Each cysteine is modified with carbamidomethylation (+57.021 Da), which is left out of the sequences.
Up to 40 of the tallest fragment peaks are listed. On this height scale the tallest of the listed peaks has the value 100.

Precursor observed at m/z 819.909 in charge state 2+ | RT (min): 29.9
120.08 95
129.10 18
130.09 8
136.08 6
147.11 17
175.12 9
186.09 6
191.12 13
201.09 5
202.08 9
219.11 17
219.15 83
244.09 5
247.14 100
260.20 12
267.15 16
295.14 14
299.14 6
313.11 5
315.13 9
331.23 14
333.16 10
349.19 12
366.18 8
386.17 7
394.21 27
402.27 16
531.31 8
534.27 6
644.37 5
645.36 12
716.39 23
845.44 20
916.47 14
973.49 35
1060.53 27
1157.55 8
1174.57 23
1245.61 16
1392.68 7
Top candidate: VFFANSGAEANEAALK
ID confidence: 99%
Modifications: none
Cleavages seen: 14 of 15
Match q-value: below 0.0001
Protein: Acetylornithine aminotransferase (aruC, B6EML3)
Neutral mass: 1637.803 Da
Stretches of unproven order: V1-F2
Ion assignments:
y1	147.11
y2	260.20
y3	331.23
y4	402.27
y5	531.31
y6	645.36
y7	716.39
y8	845.44
y9	916.47
y10	973.49
y11	1060.53
y12	1174.57
y13	1245.61
y14	1392.68
b2	247.14
b3	394.21
y1-H2O	129.10
y1-NH3	130.09
y12-NH3	1157.55
a2	219.15
AN internal	186.09
FA-CO internal	191.12
AE internal	201.09
NS internal	202.08
FA internal	219.11
NE internal	244.09
FF-CO internal	267.15
FF internal	295.14
EAN internal	315.13
FAN internal	333.16
FFA internal	366.18
AEAN internal	386.17
immonium F	120.08

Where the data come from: The sample is from Aliivibrio salmonicida LFI1238. The proteins underwent trypsin digestion. For these measurements the instrument was Q Exactive and fragmentation was done by HCD.